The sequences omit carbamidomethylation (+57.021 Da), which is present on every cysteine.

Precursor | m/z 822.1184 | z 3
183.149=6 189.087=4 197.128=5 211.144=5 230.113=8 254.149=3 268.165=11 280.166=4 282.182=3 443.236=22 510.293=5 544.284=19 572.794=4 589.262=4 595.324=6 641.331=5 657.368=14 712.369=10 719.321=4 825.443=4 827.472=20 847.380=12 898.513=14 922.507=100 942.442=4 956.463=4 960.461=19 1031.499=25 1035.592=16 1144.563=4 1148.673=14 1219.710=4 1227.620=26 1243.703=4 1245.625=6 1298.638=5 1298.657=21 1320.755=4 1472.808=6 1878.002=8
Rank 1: TSSSDQLQIALTAILPIAMSIYK
ID confidence: almost certain, 99%
Close rivals: none
Theoretical neutral mass: 2463.3295 Da | Error: +1.6 ppm | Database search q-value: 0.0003 | Residues the ladder does not order: T1-S2, S3-L7, S20-K23
Peak identities:
922.507,y8
1227.620,b12-H2O
1031.499,b10
1298.657,b13-H2O
960.461,b9
1035.592,y9
1148.673,y10
847.380,b8
712.369,y6
183.149,internal-LP-CO
1245.625,b12
641.331,y5
211.144,internal-LP
510.293,y4
1219.710,y11
942.442,b9-H2O
1320.755,y12
719.321,b7
825.443,y7
189.087,b2
282.182,internal-PIA

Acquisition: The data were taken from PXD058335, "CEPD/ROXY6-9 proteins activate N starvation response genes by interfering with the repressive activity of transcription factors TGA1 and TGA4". Organism: Arabidopsis thaliana. The sample: strain: Col-0; material: root; treatment: biotin 150 µM, 1 h; extract: streptavidin pull-down of biotinylated proteins. Enzyme used for proteolysis: trypsin. Instrument | Q Exactive HF. These are deconvoluted peaks, so an ion of higher charge, the precursor included, can appear at its 1+ m/z.